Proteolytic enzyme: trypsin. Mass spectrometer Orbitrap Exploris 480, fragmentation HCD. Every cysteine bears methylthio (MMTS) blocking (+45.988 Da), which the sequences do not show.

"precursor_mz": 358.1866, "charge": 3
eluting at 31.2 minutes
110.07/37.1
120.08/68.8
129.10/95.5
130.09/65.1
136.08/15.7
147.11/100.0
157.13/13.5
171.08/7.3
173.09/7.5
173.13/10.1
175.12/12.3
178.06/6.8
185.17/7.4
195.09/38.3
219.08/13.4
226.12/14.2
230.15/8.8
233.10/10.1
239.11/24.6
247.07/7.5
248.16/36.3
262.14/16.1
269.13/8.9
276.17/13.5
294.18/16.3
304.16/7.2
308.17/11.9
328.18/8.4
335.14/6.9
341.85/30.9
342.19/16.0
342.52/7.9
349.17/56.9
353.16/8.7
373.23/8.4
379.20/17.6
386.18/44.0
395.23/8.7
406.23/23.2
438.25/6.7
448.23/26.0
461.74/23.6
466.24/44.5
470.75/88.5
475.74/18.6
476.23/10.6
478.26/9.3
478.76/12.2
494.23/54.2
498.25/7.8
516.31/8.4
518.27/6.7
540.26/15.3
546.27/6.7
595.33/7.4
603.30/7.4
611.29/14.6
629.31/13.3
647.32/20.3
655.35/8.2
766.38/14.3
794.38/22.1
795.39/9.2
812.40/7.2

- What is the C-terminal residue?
  Lysine [K].

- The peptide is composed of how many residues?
  Its length is 10 residues.

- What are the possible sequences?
  GHITGIDMTK (prob. 99%)

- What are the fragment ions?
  [(147.11, "y1"), (129.10, "y1-H2O"), (130.09, "y1-NH3"), (494.23, "y4"), (466.24, "b5"), (195.09, "b2"), (110.07, "immonium H"), (248.16, "y2"), (448.23, "b5-H2O"), (379.20, "y3"), (308.17, "b3"), (230.15, "y2-H2O"), (304.16, "y5²⁺"), (438.25, "a5")]